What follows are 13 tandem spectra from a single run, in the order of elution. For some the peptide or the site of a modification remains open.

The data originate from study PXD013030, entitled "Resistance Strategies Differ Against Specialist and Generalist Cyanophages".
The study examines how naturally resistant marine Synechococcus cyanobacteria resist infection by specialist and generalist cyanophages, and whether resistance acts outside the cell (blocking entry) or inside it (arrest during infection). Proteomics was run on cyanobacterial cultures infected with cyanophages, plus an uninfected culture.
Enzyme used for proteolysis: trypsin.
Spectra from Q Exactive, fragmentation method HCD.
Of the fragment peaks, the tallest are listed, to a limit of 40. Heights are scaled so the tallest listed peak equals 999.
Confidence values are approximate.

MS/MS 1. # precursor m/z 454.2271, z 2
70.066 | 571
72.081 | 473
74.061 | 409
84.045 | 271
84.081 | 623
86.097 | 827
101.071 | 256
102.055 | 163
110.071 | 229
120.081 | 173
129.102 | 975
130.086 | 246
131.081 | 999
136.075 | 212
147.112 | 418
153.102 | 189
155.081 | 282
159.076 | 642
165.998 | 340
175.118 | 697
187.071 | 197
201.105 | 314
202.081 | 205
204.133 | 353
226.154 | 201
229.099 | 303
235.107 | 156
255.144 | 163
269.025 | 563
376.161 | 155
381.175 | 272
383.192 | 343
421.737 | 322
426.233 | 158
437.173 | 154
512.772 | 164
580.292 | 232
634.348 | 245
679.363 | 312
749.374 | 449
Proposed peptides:
* SADSTTAVR: tentative
Neutral mass: 906.440 Da
Fragment ions:
131.081,a2
175.118,y1
159.076,b2
72.081,immonium V
749.374,y7
74.061,immonium T
634.348,y6

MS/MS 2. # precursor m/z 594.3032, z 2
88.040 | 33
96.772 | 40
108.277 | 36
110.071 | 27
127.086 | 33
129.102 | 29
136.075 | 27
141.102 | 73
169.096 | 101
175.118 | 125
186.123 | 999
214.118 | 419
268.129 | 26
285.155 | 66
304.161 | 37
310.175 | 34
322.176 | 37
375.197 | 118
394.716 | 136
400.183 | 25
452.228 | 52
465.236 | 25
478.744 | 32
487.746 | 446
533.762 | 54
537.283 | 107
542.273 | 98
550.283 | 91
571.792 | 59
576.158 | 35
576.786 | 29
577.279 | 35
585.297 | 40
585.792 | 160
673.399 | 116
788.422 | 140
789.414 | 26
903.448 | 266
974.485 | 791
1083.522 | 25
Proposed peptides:
* NVADDK[Carbamidomethyl]LAER: leaning
Neutral mass: 1186.592 Da
Fragment ions:
186.123,a2
974.485,y8
487.746,y8(2+)
214.118,b2
903.448,y7
585.792,prec-NH3(2+)
788.422,y6
394.716,y6(2+)
175.118,y1
375.197,y3
673.399,y5
537.283,y9(2+)
285.155,b3
452.228,y7(2+)
585.297,prec-H2O(2+)
304.161,y2
88.040,immonium D
478.744,y8-H2O(2+)
268.129,b3-NH3
400.183,b4

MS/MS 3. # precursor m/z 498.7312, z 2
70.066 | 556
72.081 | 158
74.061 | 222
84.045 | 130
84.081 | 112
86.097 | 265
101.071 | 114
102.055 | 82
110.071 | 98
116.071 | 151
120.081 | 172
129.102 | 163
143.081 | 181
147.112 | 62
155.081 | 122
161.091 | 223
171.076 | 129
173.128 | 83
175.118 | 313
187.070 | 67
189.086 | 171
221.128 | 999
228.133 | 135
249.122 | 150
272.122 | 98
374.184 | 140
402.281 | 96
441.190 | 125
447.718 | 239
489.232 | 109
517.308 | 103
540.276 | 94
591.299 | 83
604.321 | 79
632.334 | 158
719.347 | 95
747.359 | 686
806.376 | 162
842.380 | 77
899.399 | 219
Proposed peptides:
* PGGNMYTTR: leaning
Neutral mass: 995.448 Da
Fragment ions:
70.066,immonium P
175.118,y1
74.061,immonium T
899.399,y8
155.081,b2
540.276,y4
842.380,y7

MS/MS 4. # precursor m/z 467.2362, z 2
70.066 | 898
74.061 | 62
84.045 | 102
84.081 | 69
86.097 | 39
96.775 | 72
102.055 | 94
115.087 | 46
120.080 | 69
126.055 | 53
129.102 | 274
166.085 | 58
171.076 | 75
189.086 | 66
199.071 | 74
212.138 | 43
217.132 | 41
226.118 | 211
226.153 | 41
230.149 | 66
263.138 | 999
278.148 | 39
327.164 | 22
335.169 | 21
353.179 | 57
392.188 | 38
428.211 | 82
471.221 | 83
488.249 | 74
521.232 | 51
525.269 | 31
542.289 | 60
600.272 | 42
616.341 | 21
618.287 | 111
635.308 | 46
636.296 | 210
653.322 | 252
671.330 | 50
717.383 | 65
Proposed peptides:
* ESTKPQPF: confident
Calculated mass: 932.4603 Da | Error: -2.7 ppm | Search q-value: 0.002 | Neutral mass: 932.458 Da | Order not fixed by the main ion series: E1-S2, P5-Q6
Fragment ions:
263.138,y2
70.066,immonium P
653.322,b6-H2O
226.118,internal PQ
84.045,immonium E-H2O
102.055,a1
471.221,y4-NH3
428.211,b4-H2O
199.071,b2-H2O
488.249,y4
120.080,immonium F
84.081,immonium K-NH3
189.086,a2
230.149,internal TK
717.383,y6
74.061,immonium T
166.085,y1
671.330,b6
212.138,internal TK-H2O
226.153,internal KP
525.269,b5-H2O
327.164,b6-H2O(2+)
616.341,y5

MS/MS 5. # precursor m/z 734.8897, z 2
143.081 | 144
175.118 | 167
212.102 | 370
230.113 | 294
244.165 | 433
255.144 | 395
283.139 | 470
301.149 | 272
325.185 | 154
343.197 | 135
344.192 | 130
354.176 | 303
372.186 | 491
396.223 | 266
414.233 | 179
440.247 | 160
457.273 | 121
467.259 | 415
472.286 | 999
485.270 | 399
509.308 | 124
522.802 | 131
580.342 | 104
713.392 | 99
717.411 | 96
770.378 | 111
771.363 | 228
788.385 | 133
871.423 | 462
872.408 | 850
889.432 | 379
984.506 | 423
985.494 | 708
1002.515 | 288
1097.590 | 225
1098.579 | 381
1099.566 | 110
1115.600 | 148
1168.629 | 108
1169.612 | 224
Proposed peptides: no peptide assigned
Neutral mass: 1467.765 Da

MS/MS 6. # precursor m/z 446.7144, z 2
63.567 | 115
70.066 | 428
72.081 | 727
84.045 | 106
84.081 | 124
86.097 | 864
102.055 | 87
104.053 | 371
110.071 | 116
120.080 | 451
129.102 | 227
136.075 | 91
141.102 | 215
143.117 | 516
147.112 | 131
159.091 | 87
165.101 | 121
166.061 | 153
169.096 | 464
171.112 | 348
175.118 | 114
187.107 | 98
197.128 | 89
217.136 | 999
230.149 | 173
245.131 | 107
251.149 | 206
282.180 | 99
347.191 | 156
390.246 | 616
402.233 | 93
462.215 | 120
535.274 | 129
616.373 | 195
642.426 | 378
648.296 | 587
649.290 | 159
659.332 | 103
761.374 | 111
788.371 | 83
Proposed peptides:
* MIWDAEK: fairly confident
Calculated mass: 891.4160 Da | Error: -2.0 ppm | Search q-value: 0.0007 | Neutral mass: 891.414 Da | Order not fixed by the main ion series: A5-E6
Fragment ions:
217.136,a2
86.097,immonium L/I
648.296,y5
104.053,immonium M
129.102,y1-H2O
347.191,y3
147.112,y1
84.081,immonium K-NH3
462.215,y4
761.374,y6
245.131,b2
84.045,immonium E-H2O
102.055,immonium E
159.091,immonium W

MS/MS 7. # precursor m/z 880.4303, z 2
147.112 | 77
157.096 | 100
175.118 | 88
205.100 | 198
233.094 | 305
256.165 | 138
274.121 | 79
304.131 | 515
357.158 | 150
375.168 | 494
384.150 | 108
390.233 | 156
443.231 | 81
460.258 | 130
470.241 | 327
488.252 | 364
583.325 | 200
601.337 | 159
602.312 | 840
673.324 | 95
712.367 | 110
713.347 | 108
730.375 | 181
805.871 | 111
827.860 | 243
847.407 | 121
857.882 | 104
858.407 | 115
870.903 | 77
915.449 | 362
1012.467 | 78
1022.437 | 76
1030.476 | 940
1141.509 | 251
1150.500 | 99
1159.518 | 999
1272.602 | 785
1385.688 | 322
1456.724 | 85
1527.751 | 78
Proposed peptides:
* TMAALLEN[Deamidated]GQQPDGSVK: confident
Calculated mass: 1758.8458 Da | Error: +0.1 ppm | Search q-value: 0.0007 | Neutral mass: 1758.846 Da | Order not fixed by the main ion series: T1-M2, G9-Q10, P12-D13, G14-V16
Fragment ions:
1159.518,y11
1030.476,b10
602.312,y6
1272.602,y12
304.131,b3
375.168,b4
488.252,b5
915.449,y9
470.241,b5-H2O
1385.688,y13
233.094,b2
1141.509,b11-NH3
583.325,b6-H2O
205.100,a2
730.375,b7
601.337,b6
390.233,y4
357.158,b4-H2O
256.165,internal AAL
460.258,a5
712.367,b7-H2O
713.347,y7-NH3
1456.724,y14
274.121,internal MAA
1527.751,y15
1012.467,b10-H2O
147.112,y1

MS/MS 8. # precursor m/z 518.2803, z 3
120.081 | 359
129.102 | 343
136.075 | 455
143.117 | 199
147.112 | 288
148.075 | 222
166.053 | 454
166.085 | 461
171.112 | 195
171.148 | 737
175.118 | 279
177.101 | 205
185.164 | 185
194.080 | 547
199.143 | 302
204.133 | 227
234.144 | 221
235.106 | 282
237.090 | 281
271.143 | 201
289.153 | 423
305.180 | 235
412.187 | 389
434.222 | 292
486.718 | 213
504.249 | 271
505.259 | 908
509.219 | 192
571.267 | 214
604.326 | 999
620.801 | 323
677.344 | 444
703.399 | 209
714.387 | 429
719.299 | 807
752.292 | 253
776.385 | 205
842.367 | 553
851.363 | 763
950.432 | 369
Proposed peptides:
* VVIVNNHWQGMVR at M+1: fairly confident
Calculated mass: 1550.8140 Da | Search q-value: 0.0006 | Neutral mass: 1551.819 Da (M+1 peak) | Order not fixed by the main ion series: N5-H7, W8-V12
Fragment ions:
171.148,a2
677.344,y11(2+)
620.801,y10(2+)
199.143,b2
175.118,y1
571.267,y9(2+)
776.385,y6

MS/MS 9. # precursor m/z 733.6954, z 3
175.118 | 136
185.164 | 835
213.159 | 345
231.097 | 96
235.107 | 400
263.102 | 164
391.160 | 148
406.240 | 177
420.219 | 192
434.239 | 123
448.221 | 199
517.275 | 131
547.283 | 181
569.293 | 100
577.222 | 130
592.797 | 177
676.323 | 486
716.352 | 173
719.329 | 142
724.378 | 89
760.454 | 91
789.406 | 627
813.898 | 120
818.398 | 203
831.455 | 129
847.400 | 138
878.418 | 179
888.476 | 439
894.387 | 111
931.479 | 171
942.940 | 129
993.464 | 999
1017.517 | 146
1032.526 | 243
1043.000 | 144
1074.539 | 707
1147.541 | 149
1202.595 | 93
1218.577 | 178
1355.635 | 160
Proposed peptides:
* IVTEEASLHASNVMFYSTAK at M+1: confident
Calculated mass: 2197.0725 Da | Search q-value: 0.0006 | Neutral mass: 2198.064 Da (M+1 peak) | Order not fixed by the main ion series: A6-L8, S11-V13, Y16-K20
Fragment ions:
993.464,y18(2+)
185.164,a2
213.159,b2
878.418,y16(2+)
1218.577,y11
716.352,y6
1355.635,y12
1147.541,y10
1043.000,y19(2+)
847.400,y7
942.940,y17(2+)
813.898,y15(2+)
569.293,y5

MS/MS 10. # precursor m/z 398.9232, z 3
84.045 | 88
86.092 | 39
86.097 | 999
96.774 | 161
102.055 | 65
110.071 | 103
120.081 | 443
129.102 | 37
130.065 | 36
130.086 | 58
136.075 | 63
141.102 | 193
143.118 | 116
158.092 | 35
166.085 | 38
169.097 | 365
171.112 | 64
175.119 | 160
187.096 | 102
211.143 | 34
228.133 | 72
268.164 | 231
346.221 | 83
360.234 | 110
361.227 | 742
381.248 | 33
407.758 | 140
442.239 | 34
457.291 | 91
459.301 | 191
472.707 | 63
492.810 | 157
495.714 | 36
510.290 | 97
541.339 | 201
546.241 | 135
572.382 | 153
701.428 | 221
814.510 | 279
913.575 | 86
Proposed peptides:
* IPAVLELVK[Carbamidomethyl]R: fairly confident
Calculated mass: 1193.7496 Da | Error: -1.5 ppm | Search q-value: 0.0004 | Neutral mass: 1193.748 Da | Order not fixed by the main ion series: none
Fragment ions:
86.097,immonium L/I
361.227,y9(3+)
169.097,internal PA
814.510,y6
268.164,internal PAV
701.428,y5
541.339,y9(2+)
141.102,internal PA-CO
459.301,y3
175.119,y1
492.810,y8(2+)
572.382,y4
407.758,y6(2+)
143.118,internal AV-CO
360.234,y2
510.290,internal PAVLE
457.291,y7(2+)
84.045,immonium E-H2O
913.575,y7
102.055,immonium E
171.112,internal AV
158.092,y1-NH3
211.143,b2
381.248,b4

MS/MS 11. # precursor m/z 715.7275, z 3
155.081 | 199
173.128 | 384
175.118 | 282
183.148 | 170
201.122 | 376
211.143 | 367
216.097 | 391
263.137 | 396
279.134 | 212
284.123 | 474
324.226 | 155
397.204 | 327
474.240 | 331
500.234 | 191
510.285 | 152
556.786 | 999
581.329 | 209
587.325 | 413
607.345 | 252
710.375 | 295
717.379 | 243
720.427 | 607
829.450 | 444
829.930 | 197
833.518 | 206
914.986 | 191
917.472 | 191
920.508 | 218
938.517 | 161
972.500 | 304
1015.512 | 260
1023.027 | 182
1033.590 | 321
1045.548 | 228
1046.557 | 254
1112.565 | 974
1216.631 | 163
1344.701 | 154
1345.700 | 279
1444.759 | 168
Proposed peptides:
* PLIPGELLAEPGELELNANR: fairly confident
Calculated mass: 2144.1477 Da | Error: +6.0 ppm | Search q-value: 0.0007 | Neutral mass: 2144.161 Da | Order not fixed by the main ion series: P1-L2, P4-E6, L8-E10, G12-E13, L14-E15, N17-N19
Fragment ions:
556.786,y10(2+)
1112.565,y10
720.427,b7
284.123,internal PGE
829.450,y7
587.325,y5
211.143,b2
474.240,y4
397.204,internal IPGE
1033.590,b10
175.118,y1
1015.512,y9
607.345,b6
581.329,internal PGELLA
155.081,internal PG
183.148,a2
324.226,b3

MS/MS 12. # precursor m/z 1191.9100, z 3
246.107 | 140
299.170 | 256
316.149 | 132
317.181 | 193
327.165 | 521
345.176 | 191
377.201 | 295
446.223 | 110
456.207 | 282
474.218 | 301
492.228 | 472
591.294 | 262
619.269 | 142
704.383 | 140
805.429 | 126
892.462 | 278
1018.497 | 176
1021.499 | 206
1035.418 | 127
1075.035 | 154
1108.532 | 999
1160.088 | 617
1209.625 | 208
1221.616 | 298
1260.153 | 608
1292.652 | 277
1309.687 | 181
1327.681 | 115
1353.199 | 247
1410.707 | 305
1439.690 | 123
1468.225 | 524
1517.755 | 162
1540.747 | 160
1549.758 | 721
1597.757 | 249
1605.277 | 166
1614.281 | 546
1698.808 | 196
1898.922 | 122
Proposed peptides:
* ASSVEYDDSVTVGILHSLTGTM[Oxidation]AISESTLVDTEK at M+2: confident
Calculated mass: 3570.7135 Da | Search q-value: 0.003 | Neutral mass: 3572.708 Da (M+2 peak) | Order not fixed by the main ion series: A1-S3, G13-I14, S17-L18, T32-K34
Fragment ions:
1108.532,y10
1549.758,y29(2+)
1160.088,y22(2+)
1260.153,y24(2+)
1614.281,y30(2+)
1468.225,y28(2+)
327.165,b4-H2O
492.228,y4
1410.707,y27(2+)
474.218,b5
1221.616,y11
377.201,y3
456.207,b5-H2O
892.462,y8
1292.652,y12
591.294,y5
1597.757,y15
1353.199,y26(2+)
1209.625,y23(2+)
1021.499,y9
1698.808,y16
317.181,a4
345.176,b4
1309.687,y25(2+)
1018.497,y19(2+)
1605.277,y30-H2O(2+)
1517.755,y29-CH4SO(2+)
1540.747,y14
1075.035,y20(2+)
619.269,b6-H2O
246.107,b3
704.383,y6
316.149,internal SVE
1035.418,b10-H2O
805.429,y7
1439.690,y13
1898.922,y18
446.223,a5

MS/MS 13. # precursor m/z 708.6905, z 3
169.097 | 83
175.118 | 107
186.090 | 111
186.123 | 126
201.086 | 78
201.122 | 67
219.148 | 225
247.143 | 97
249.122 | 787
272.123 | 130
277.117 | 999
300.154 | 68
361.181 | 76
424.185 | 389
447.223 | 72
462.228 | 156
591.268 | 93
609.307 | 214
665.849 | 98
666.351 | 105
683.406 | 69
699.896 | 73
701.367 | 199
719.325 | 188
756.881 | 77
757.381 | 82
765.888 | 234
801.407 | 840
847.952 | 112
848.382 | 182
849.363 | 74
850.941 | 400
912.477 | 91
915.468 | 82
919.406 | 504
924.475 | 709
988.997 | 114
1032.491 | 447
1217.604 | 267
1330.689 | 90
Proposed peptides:
* FEFVAEAIK[Carbamidomethyl]LAEQETGER: fairly confident
Calculated mass: 2123.0535 Da | Error: -1.8 ppm | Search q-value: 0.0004 | Neutral mass: 2123.050 Da | Order not fixed by the main ion series: A11-E12, G16-E17
Fragment ions:
277.117,b2
801.407,y14(2+)
249.122,a2
924.475,y16(2+)
919.406,y8
1032.491,y9
850.941,y15(2+)
424.185,b3
1217.604,y10
765.888,y13(2+)
219.148,internal FV-CO
609.307,y10(2+)
701.367,y12(2+)
719.325,y6
462.228,y4
272.123,internal AEA
988.997,y17(2+)
175.118,y1
666.351,y11(2+)+i
665.849,y11(2+)
247.143,internal FV
591.268,y5
1330.689,y11
915.468,y16-H2O(2+)
757.381,y13-NH3(2+)
201.086,internal AE
756.881,y13-H2O(2+)
361.181,y3
447.223,internal EFVA
300.154,internal VAE